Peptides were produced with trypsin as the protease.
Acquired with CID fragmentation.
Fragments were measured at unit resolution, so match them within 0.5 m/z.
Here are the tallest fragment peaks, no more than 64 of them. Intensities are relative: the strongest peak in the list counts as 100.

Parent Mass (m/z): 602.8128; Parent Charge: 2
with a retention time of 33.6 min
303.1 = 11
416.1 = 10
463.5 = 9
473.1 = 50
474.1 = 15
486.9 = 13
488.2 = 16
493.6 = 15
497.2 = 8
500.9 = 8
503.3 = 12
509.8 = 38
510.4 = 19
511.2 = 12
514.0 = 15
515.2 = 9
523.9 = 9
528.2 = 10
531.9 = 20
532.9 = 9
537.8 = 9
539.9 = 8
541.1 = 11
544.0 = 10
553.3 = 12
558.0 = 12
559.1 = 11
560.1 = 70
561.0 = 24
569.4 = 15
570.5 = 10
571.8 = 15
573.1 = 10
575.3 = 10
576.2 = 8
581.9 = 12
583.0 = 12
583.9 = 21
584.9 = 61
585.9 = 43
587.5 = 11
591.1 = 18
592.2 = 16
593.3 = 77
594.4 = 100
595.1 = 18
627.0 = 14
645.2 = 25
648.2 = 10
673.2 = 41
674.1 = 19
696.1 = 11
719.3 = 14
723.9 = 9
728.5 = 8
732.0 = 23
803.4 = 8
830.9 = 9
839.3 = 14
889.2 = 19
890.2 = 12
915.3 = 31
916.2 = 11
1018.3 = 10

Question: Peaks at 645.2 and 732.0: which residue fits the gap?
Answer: Taking the difference yields 86.8, in agreement with serine (S), residue mass 87.0.

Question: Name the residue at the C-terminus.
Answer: That is arginine (R).

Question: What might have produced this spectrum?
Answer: VSESEISGLQR (99%)

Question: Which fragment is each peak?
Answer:
* 303.1 = y(2)
* 416.1 = y(3)
* 473.1 = y(4)
* 474.1 = y(4) isotope
* 500.9 = y(9)-H2O++
* 509.8 = y(9)++
* 514.0 = b(5)-H2O
* 531.9 = b(5)
* 532.9 = b(5) isotope
* 553.3 = y(10)++
* 560.1 = y(5)
* 561.0 = y(5) isotope
* 593.3 = precursor-H2O++
* 627.0 = b(6)-H2O
* 645.2 = b(6)
* 673.2 = y(6)
* 674.1 = y(6) isotope
* 732.0 = b(7)
* 889.2 = y(8)
* 890.2 = y(8) isotope
* 1018.3 = y(9)

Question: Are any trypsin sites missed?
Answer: The peptide contains none.